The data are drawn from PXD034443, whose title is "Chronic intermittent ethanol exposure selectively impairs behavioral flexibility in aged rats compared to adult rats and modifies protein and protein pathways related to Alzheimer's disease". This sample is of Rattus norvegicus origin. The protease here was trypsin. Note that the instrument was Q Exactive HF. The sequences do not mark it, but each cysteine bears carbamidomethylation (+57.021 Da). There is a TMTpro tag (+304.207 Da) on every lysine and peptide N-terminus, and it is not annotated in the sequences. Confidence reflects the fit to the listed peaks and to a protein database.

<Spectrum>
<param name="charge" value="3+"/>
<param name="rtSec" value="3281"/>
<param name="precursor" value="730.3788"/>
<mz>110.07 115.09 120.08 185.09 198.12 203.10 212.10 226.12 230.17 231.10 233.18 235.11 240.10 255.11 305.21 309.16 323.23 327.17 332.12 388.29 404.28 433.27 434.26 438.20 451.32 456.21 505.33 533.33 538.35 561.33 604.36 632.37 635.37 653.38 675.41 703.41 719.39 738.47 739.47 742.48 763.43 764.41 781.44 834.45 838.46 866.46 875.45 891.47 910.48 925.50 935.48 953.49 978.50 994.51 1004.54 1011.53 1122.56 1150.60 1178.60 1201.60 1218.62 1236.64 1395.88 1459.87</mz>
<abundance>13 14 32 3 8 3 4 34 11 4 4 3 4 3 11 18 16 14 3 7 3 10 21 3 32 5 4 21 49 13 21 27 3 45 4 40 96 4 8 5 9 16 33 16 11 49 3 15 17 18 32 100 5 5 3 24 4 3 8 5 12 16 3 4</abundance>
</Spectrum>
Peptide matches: {"EVADFSPQTEQDSK": "firm"}
PTMs: only the fixed ones
Chemical formula: C82[13C]14H151N19[15N]4O34
Calculated mass: 2188.1145 Da
Mass error: +0.0 ppm
Explained intensity: 76%
Bond coverage: 12 of 13
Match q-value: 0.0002
Source protein: Pleckstrin homology and RhoGEF domain containing G1 (Plekhg1, A0ABK0LJM1)
Taxon: Rattus norvegicus
Observed mass: 2188.115 Da
Order taken from the database: P7-Q8
Fragment matches:
120.08  immonium F
185.09  internal SP
198.12  internal PQ-CO
203.10  internal TE-CO
226.12  internal PQ
231.10  internal TE
235.11  internal FS
305.21  intact tag
309.16  internal PQT-H2O
327.17  internal PQT
434.26  b1
451.32  y1
456.21  internal PQTE
505.33  a2
533.33  b2
538.35  y2
604.36  b3
635.37  y3-H2O
653.38  y3
719.39  b4
763.43  y4-H2O
764.41  y4-NH3
781.44  y4
838.46  a5
866.46  b5
910.48  y5
925.50  a6
935.48  b6-H2O
953.49  b6
994.51  y6-NH3
1011.53  y6
1122.56  y7-NH3
1150.60  a8
1178.60  b8
1218.62  y8-H2O
1236.64  y8